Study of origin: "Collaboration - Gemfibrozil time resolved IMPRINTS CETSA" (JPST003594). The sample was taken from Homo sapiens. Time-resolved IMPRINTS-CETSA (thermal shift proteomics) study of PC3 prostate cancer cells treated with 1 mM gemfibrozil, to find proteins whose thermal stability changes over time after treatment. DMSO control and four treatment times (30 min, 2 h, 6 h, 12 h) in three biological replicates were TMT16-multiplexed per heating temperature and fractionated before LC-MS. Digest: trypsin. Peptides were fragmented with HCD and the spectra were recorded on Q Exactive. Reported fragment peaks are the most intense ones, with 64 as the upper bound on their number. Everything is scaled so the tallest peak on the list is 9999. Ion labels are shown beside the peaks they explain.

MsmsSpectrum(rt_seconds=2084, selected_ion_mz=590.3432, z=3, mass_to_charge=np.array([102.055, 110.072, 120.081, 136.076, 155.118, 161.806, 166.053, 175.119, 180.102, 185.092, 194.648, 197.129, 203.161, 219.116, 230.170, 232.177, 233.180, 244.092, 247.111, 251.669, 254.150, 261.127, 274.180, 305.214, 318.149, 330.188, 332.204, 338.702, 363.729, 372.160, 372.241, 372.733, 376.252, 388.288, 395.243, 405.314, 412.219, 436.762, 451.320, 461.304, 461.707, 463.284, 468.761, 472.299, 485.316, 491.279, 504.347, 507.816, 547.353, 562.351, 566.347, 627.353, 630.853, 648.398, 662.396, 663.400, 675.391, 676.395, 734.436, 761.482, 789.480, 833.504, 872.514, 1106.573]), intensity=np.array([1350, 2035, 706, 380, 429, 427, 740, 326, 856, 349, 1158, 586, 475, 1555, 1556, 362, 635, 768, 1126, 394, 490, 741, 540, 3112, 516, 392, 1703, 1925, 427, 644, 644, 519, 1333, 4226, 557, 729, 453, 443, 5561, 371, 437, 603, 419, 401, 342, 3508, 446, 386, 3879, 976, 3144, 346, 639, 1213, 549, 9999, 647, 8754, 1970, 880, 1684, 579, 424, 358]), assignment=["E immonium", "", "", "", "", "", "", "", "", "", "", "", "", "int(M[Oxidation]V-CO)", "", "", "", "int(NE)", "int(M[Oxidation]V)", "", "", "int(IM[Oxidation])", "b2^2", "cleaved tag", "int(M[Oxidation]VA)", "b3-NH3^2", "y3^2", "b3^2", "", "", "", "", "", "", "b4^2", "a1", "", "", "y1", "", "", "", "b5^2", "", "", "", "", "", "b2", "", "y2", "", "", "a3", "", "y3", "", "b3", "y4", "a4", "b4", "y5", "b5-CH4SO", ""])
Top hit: K[TMTpro]NEIM[Oxidation]VAPDK[TMTpro] 95%
Theoretical neutral mass: 1768.0050 Da
Matched intensity: 64%
Backbone bonds with an ion: 8 of 9
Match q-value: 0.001
Species: Homo sapiens
Neutral mass: 1768.008 Da
Order not shown by the fragments: K1-N2